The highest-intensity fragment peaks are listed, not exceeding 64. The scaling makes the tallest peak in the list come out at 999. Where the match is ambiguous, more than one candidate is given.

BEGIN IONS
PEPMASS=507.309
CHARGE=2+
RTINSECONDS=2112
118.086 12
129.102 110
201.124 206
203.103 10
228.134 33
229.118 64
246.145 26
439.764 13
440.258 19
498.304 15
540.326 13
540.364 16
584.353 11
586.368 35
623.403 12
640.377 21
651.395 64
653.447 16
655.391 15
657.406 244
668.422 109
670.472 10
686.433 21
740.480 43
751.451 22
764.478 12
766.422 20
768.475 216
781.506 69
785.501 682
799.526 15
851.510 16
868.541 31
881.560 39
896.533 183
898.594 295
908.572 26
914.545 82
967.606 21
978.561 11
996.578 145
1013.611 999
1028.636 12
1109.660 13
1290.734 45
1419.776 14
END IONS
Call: DIKARALQV (0.99)
Modifications: none
Elemental formula: C44H80N14O13
Monoisotopic mass: 1012.6029 Da
Share of listed intensity explained: 79%
Order not shown by the fragments: none
Labelled peaks: 118.086 y1, 201.124 a2, 228.134 y2-18, 229.118 b2, 246.145 y2, 439.764 b8-18^2, 440.258 b8-17^2, 498.304 precursor-18^2, 584.353 b5, 586.368 y5, 640.377 y6-17, 655.391 b6, 657.406 y6, 740.480 a7, 751.451 b7-17, 768.475 b7, 785.501 y7, 868.541 a8, 881.560 y8-17, 896.533 b8, 898.594 y8, 1013.611 precursor

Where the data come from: Sample: Homo sapiens. Cells lysed, HLA-I complexes immunoprecipitated with W6/32, peptides acid-eluted, RP-HPLC fractionated (odd/even pools without beta2-microglobulin), label-free LC-MS/MS on Orbitrap Fusion Lumos with de novo sequencing. The peptides went into the measurement without being digested by a protease. Spectra from Orbitrap Fusion Lumos.